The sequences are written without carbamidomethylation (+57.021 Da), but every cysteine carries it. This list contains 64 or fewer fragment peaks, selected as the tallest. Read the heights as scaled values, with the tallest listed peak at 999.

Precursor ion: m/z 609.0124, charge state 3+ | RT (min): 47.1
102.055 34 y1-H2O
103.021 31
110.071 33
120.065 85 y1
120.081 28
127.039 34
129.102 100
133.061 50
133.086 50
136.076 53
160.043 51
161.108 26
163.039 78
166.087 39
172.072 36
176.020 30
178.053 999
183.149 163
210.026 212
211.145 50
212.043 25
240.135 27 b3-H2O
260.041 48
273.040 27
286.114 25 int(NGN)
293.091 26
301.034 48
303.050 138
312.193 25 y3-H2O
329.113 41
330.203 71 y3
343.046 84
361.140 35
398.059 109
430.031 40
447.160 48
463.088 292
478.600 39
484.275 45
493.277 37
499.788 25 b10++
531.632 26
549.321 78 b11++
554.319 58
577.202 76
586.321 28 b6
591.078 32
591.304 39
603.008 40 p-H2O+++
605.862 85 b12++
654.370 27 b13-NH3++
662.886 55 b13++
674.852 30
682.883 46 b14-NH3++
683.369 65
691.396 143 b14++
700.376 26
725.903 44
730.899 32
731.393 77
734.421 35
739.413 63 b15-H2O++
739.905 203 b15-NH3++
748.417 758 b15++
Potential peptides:
#1 GTVKAENGKLVINGNPIT - almost certain, 99%
Modified residues: none
Precursor mass error: +2.7 ppm
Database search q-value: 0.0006
Protein match: Glyceraldehyde-3-phosphate dehydrogenase (GAPDH, P04406)
Protein positions: 58-75
Organism: Homo sapiens
Neutral mass: 1824.015 Da

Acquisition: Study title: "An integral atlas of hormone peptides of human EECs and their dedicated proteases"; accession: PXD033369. Sampled organism(s): Homo sapiens. Experimental condition: genotype: CPE knockout. A protease was not used on the sample before the peptides were measured. Acquired on Orbitrap Exploris 480.